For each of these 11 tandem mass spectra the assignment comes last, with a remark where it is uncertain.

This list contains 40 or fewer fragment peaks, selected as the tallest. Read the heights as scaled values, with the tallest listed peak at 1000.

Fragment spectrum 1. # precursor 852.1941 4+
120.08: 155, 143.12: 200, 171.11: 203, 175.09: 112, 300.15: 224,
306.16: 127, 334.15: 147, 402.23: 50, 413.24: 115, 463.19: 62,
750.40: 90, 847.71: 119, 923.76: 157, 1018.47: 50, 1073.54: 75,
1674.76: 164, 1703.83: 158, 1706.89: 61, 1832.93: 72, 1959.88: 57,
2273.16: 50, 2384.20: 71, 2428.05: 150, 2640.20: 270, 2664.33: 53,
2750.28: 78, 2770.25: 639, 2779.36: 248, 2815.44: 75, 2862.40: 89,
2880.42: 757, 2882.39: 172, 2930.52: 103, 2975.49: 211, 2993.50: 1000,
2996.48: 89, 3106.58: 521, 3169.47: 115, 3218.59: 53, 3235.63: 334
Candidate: GLEILTDM(+15.99)SRPVQLSDRETLLNSATTSLNSK - 0.60
Annotated peaks: 750.40 -> y7, 2664.33 -> y24, 2779.36 -> y25, 2880.42 -> y26, 2993.50 -> y27, 3106.58 -> y28, 3235.63 -> y29, 171.11 -> b2, 300.15 -> b3, 413.24 -> b4, 2862.40 -> y26-H2O, 2975.49 -> y27-H2O, 3218.59 -> y29-NH3, 143.12 -> a2

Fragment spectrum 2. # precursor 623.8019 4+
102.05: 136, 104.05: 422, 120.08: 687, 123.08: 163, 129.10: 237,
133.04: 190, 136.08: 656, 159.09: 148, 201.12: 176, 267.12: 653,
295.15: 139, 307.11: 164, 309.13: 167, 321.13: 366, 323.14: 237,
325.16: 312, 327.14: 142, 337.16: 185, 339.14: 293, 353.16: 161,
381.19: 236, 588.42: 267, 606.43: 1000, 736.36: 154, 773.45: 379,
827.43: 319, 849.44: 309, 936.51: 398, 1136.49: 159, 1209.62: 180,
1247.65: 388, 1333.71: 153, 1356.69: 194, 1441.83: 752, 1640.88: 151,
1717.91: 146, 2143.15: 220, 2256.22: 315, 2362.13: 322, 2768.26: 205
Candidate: MNC(+57.02)DRVFNVFC(+57.02)LYGNVEKVK - 0.60
Annotated peaks: 773.45 -> y7, 936.51 -> y8, 1209.62 -> y10, 1356.69 -> y11, 1136.49 -> b9, 129.10 -> y1-H2O, 102.05 -> immonium E, 104.05 -> immonium M, 120.08 -> immonium F, 133.04 -> immonium C(cam), 136.08 -> immonium Y

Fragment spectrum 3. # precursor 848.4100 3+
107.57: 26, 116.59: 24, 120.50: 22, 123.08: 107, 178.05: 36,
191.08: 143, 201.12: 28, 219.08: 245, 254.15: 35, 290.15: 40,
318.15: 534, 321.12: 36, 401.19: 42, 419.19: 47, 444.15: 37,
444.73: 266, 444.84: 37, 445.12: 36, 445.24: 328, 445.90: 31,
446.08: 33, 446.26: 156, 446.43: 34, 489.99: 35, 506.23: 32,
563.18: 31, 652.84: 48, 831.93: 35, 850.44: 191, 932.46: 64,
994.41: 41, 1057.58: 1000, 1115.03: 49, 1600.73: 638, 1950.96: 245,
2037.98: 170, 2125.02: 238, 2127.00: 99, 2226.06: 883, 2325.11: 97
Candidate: M(+15.99)AVTSSSGGSSGSSSSIPSAEKVPTTK - 0.90
Annotated peaks: 446.26 -> y4, 1057.58 -> y10, 831.93 -> y17^2, 932.46 -> y20^2, 1950.96 -> y21, 2037.98 -> y22, 2125.02 -> y23, 2226.06 -> y24, 2325.11 -> y25, 219.08 -> b2, 318.15 -> b3, 419.19 -> b4, 506.23 -> b5, 254.15 -> b3-CH4SO, 401.19 -> b4-H2O, 191.08 -> a2, 290.15 -> a3, 201.12 -> internal-VT

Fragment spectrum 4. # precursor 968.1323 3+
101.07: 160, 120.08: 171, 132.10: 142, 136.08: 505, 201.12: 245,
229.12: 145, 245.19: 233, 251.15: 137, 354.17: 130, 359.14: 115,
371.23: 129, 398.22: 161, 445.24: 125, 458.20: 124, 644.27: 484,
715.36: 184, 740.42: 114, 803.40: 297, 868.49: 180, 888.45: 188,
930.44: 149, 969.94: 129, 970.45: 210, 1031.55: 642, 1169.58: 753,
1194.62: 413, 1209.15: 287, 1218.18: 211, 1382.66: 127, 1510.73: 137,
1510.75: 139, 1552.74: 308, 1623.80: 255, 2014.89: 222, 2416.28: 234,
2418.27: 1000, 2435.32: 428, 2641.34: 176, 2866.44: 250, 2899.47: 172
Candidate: ILRDIEQYYSTQIDEM(+15.99)PM(+15.99)NVADLI - 0.90
Annotated peaks: 132.10 -> y1, 245.19 -> y2, 888.45 -> y8, 930.44 -> y23^3, 740.42 -> b6, 868.49 -> b7, 1031.55 -> b8, 1194.62 -> b9, 1510.75 -> b12, 359.14 -> internal-PM(+15.99)N, 458.20 -> internal-PM(+15.99)NV, 644.27 -> internal-PM(+15.99)NVAD, 101.07 -> immonium Q, 136.08 -> immonium Y

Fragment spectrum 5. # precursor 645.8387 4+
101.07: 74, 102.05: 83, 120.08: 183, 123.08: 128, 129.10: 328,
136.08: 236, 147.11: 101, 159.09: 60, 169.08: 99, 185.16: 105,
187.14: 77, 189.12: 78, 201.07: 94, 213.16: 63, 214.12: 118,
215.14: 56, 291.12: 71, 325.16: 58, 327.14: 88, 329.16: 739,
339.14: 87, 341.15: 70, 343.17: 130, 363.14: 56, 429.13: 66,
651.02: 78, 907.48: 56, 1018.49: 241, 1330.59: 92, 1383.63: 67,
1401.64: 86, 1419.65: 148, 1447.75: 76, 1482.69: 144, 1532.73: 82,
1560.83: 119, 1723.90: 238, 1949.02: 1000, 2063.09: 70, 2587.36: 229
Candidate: VNASM(+15.99)LPQYIDRPVC(+57.02)FVGKLEK - 0.90
Annotated peaks: 147.11 -> y1, 1447.75 -> y12, 1560.83 -> y13, 1723.90 -> y14, 1949.02 -> y16, 214.12 -> b2, 129.10 -> y1-H2O, 101.07 -> immonium Q, 102.05 -> immonium E, 120.08 -> immonium F, 136.08 -> immonium Y

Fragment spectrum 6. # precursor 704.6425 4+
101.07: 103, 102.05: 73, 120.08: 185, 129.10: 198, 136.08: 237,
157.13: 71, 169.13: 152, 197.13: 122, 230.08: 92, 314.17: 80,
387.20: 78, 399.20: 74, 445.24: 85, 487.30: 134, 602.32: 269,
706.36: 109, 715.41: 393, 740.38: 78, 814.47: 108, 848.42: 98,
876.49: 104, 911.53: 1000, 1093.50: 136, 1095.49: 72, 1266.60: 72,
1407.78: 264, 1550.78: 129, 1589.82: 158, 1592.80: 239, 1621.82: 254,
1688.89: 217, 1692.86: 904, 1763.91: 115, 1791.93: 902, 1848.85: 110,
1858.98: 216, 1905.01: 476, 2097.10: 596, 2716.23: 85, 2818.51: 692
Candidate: IEAIVKNYPEGHQAAAVLPVLDLAQR - 0.90
Annotated peaks: 487.30 -> y4, 602.32 -> y5, 715.41 -> y6, 814.47 -> y7, 911.53 -> y8, 314.17 -> b3, 740.38 -> b13^2, 1550.78 -> b14, 1621.82 -> b15, 1692.86 -> b16, 1791.93 -> b17, 1905.01 -> b18, 169.13 -> internal-PV-CO, 197.13 -> internal-PV, 101.07 -> immonium Q, 102.05 -> immonium E, 136.08 -> immonium Y

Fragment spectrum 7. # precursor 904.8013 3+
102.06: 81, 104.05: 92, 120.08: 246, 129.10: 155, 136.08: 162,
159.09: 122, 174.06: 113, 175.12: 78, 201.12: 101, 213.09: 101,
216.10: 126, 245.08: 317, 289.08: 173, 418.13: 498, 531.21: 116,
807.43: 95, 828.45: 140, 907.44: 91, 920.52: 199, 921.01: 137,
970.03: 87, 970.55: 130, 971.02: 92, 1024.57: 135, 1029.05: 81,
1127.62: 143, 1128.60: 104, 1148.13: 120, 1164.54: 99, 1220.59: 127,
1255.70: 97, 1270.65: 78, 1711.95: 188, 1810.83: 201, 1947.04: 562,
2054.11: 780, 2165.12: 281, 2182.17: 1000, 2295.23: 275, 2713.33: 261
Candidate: (+42.01)-MDELQDVQLTEIKPLLNDKNGTR - 0.90
Annotated peaks: 175.12 -> y1, 1127.62 -> y10, 1255.70 -> y11, 1711.95 -> y15, 920.52 -> y16^2, 2054.11 -> y18, 2182.17 -> y19, 2295.23 -> y20, 1148.13 -> y20^2, 174.06 -> b1, 289.08 -> b2, 418.13 -> b3, 531.21 -> b4, 245.08 -> internal-DE, 102.06 -> immonium E, 104.05 -> immonium M

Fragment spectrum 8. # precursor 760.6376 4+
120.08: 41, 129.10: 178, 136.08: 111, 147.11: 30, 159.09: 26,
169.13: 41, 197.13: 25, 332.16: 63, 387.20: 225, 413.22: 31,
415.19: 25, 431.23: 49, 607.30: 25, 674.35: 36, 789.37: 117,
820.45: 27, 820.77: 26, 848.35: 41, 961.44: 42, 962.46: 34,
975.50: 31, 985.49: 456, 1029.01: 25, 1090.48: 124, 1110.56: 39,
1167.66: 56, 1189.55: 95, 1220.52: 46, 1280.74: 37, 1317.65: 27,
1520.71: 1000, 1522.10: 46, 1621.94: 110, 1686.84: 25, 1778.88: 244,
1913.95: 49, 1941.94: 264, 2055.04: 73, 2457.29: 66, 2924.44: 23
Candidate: AM(+15.99)SRPILYSNWLSKDYIPVDQEELR - 0.60
Annotated peaks: 674.35 -> y5, 789.37 -> y6, 985.49 -> y8, 1778.88 -> b15, 1941.94 -> b16, 2055.04 -> b17, 1913.95 -> a16, 136.08 -> immonium Y, 159.09 -> immonium W

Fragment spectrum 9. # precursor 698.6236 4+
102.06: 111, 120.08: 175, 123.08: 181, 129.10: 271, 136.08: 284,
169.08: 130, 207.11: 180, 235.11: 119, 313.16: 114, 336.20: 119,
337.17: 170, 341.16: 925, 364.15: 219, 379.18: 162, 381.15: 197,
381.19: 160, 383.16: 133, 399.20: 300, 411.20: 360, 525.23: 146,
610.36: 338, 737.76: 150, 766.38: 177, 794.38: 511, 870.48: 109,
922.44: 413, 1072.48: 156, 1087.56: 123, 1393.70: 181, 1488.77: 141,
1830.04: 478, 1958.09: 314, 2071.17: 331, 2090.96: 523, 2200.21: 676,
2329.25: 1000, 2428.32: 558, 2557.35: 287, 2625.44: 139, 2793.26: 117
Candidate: SFEVEEIEPPNSTPPRRVQTPLLR - 0.90
Annotated peaks: 610.36 -> y16^3, 1958.09 -> y17, 2071.17 -> y18, 2200.21 -> y19, 2329.25 -> y20, 2428.32 -> y21, 2557.35 -> y22, 235.11 -> b2, 364.15 -> b3, 207.11 -> a2, 102.06 -> immonium E, 120.08 -> immonium F

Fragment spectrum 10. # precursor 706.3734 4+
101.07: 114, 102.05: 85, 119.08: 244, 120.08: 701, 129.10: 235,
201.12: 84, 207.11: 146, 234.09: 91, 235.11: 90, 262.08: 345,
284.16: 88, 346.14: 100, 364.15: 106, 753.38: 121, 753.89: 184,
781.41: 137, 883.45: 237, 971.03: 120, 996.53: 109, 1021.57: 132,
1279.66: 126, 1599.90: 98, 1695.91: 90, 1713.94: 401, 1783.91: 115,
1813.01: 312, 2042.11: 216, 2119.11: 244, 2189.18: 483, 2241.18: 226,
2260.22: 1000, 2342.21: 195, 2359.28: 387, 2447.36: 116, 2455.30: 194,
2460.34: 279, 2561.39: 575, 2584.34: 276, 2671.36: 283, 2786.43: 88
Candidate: TC(+57.02)TTVAFTQVNSEDKGALAKLVEAIR - 0.90
Annotated peaks: 1599.90 -> y15, 1713.94 -> y16, 1813.01 -> y17, 971.03 -> y18^2, 2042.11 -> y19, 1021.57 -> y19^2, 2189.18 -> y20, 2260.22 -> y21, 2359.28 -> y22, 2460.34 -> y23, 2561.39 -> y24, 262.08 -> b2, 883.45 -> b25^3, 1695.91 -> y16-H2O, 234.09 -> a2, 201.12 -> internal-TV, 101.07 -> immonium Q, 102.05 -> immonium E, 120.08 -> immonium F

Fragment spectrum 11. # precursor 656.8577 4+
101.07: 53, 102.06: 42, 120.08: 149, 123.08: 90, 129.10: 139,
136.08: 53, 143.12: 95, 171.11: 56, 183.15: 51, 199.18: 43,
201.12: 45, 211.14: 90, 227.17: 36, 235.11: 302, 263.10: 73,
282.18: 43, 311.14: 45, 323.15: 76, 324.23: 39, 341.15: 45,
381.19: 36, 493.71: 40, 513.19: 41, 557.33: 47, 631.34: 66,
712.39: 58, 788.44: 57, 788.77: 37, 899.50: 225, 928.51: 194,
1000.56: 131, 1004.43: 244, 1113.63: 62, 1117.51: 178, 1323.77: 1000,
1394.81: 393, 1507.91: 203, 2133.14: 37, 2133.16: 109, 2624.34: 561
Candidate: DFTKPQDGDIIAPLITPLKWNNK - 0.90
Annotated peaks: 899.50 -> y7, 1000.56 -> y8, 1113.63 -> y9, 557.33 -> y9^2, 1323.77 -> y11, 1394.81 -> y12, 1507.91 -> y13, 2133.16 -> y19, 263.10 -> b2, 1004.43 -> b9, 1117.51 -> b10, 788.77 -> b21^3, 129.10 -> y1-H2O, 493.71 -> b9-H2O^2, 235.11 -> a2, 183.15 -> internal-PL-CO, 199.18 -> internal-II-CO, 211.14 -> internal-PL, 227.17 -> internal-II, 282.18 -> internal-IAP, 324.23 -> internal-PLI, 101.07 -> immonium Q, 120.08 -> immonium F

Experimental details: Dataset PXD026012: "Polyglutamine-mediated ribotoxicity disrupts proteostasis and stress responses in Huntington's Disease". The study covers Homo sapiens and Mus musculus. Protease for the digest: trypsin. Note that fragments of known charge are reported as if singly charged.